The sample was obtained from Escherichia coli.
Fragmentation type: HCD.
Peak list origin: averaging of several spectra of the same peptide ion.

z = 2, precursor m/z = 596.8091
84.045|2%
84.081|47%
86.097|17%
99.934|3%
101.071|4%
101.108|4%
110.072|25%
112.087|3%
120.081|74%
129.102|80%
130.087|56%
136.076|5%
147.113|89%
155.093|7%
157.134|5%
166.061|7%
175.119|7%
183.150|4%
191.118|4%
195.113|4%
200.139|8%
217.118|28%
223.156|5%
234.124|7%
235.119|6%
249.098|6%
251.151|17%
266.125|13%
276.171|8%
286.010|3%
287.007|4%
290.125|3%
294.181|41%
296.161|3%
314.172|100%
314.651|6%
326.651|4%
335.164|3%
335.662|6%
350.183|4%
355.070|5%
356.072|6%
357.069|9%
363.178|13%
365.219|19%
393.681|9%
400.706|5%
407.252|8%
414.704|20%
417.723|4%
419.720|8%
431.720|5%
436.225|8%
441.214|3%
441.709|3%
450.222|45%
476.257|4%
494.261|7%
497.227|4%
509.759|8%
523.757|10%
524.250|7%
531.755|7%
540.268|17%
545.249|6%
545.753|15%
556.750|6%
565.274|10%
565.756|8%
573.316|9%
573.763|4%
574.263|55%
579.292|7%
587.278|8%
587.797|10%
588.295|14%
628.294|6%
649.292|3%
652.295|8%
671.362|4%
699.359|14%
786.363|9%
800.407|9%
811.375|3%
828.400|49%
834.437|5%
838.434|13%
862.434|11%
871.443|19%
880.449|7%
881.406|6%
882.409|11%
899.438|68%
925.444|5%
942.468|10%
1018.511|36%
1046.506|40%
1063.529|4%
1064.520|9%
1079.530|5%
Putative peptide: LHRYEEAFK
Confidence: very high
Mods: none
Theoretical neutral mass: 1191.6037 Da
Intensity explained: 63%
Order taken from the database: Y4-E5
Fragment assignments:
| m/z | ion |
|---|---|
| 84.045 | E-H2O immonium |
| 84.081 | K-NH3 immonium |
| 86.097 | L/I immonium |
| 101.108 | K immonium |
| 110.072 | H immonium |
| 112.087 | R-NH3 immonium |
| 120.081 | F immonium |
| 129.102 | y1-H2O |
| 130.087 | y1-NH3 |
| 136.076 | Y immonium |
| 147.113 | y1 |
| 223.156 | a2 |
| 251.151 | b2 |
| 276.171 | y2-H2O |
| 294.181 | y2 |
| 350.183 | b5²⁺ |
| 365.219 | y3 |
| 407.252 | b3 |
| 414.704 | b6²⁺ |
| 441.214 | b7-H2O²⁺ |
| 441.709 | b7-NH3²⁺ |
| 450.222 | b7²⁺ |
| 476.257 | y4-H2O |
| 494.261 | y4 |
| 523.757 | b8²⁺ |
| 524.250 | b8²⁺ M+1 |
| 531.755 | y8-NH3²⁺ |
| 540.268 | y8²⁺ |
| 588.295 | precursor-NH3²⁺ |
| 671.362 | a5 |
| 699.359 | b5 |
| 786.363 | y6 |
| 800.407 | a6 |
| 811.375 | b6-NH3 |
| 828.400 | b6 |
| 871.443 | a7 |
| 882.409 | b7-NH3 |
| 899.438 | b7 |
| 925.444 | y7-NH3 |
| 942.468 | y7 |
| 1018.511 | a8 |
| 1046.506 | b8 |
| 1079.530 | y8 |